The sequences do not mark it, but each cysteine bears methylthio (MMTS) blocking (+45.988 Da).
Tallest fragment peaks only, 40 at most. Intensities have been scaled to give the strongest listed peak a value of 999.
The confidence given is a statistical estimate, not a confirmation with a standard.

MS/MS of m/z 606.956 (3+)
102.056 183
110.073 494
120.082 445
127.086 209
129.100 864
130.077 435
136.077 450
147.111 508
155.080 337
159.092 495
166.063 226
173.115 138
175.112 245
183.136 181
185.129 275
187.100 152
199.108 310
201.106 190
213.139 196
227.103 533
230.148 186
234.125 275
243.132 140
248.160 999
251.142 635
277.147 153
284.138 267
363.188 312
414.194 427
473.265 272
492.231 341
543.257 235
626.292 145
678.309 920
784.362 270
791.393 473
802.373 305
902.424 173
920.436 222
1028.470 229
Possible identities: {"IHYETTGPEIWEDTK": "99%"}
Mods: none
Calculated monoisotopic mass: 1817.8472 Da
Explained intensity: 61%
Observed mass: 1817.846 Da
Fragment matches: 102.056 Imm-E, 110.073 Imm-H, 127.086 int. GP-CO, 136.077 Imm-Y, 147.111 y1, 155.080 int. GP, 159.092 Imm-W, 199.108 int. PE-CO, 227.103 int. PE, 230.148 y2-H2O, 243.132 int. EI, 248.160 y2, 363.188 y3, 492.231 y4, 543.257 b4, 626.292 b5-H2O, 678.309 y5, 784.362 b7-H2O, 791.393 y6, 802.373 b7, 902.424 y7-H2O, 920.436 y7, 1028.470 b9

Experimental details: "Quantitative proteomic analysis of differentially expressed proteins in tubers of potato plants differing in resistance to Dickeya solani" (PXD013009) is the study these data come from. Taxonomy: Solanum tuberosum. Recorded for this sample: material: tuber tissue. The proteins had been digested by trypsin. Measured on Q Exactive.